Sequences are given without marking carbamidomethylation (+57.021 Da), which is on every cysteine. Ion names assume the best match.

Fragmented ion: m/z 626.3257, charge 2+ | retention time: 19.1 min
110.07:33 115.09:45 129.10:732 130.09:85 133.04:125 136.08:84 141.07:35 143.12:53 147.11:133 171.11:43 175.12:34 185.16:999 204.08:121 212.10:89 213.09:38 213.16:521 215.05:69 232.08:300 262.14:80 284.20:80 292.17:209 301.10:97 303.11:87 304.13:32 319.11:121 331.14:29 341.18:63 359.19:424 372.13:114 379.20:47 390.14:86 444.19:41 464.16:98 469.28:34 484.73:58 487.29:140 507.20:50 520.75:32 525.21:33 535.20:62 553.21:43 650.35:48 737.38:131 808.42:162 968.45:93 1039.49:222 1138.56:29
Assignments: 129.10: y1-18; 130.09: y1-17; 133.04: immonium C(cam); 136.08: immonium Y; 143.12: internal VA-28; 147.11: y1; 171.11: internal VA; 185.16: a2; 204.08: internal AC-28; 213.09: internal PD; 213.16: b2; 232.08: internal AC; 262.14: y2; 284.20: b3; 292.17: internal YK; 301.10: internal CAS-18; 303.11: internal ACA; 319.11: internal CAS; 331.14: internal VAC; 341.18: y3-18; 359.19: y3; 379.20: internal SYK; 390.14: internal ACAS; 469.28: y4-18; 484.73: y8(2+); 487.29: y4; 650.35: y5; 737.38: y6; 808.42: y7; 968.45: y8; 1039.49: y9; 1138.56: y10
Proposed peptides:
1. IVACASYKPDK, high
PTMs: only the fixed ones
Calculated monoisotopic mass: 1250.6329 Da
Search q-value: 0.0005
Residues whose order the peaks leave open: none

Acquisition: Taxon: Equus caballus. The digest was prepared with trypsin. The instrument in this experiment was Q Exactive.